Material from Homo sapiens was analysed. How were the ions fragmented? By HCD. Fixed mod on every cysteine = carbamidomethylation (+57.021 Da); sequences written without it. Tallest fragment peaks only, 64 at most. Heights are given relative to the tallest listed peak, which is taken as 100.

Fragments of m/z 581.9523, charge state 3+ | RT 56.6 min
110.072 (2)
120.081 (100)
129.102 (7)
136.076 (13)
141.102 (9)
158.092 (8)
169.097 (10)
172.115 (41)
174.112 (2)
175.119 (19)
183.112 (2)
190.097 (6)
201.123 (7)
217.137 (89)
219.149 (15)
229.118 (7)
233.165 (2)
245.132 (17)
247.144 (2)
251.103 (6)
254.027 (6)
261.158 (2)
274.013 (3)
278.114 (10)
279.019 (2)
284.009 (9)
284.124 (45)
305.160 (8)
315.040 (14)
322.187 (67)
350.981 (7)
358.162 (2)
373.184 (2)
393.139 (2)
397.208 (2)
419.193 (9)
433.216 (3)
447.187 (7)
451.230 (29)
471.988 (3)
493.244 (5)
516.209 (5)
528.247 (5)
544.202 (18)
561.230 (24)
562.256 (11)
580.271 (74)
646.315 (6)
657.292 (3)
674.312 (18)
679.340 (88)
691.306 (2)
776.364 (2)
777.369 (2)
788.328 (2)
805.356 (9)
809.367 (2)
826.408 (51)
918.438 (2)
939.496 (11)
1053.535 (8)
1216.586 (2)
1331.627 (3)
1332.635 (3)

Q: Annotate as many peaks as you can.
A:
  175.119 y1
  322.187 y2
  451.230 y3
  580.271 y4
  679.340 y5
  826.408 y6
  939.496 y7
  1053.535 y8
  1331.627 y10
  245.132 b2
  528.247 b5
  691.306 b6
  805.356 b7
  918.438 b8
  158.092 y1-NH3
  305.160 y2-NH3
  433.216 y3-H2O
  562.256 y4-H2O
  788.328 b7-NH3
  217.137 a2
  141.102 internal PA-CO
  169.097 internal PA
  201.123 internal VE-CO
  219.149 internal FV-CO
  229.118 internal VE
  233.165 internal LF-CO
  247.144 internal FV
  261.158 internal LF
  278.114 internal YN
  284.124 internal PAD
  358.162 internal VEE
  393.139 internal DYN
  397.208 internal LPAD
  447.187 internal PADY
  561.230 internal PADYN
  674.312 internal PADYNL
  120.081 imm(F)
  136.076 imm(Y)
  1332.635 y10 isotope

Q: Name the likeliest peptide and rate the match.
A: MLPADYNLFVEEFR
Confidence: 99%
Alternative assignments: none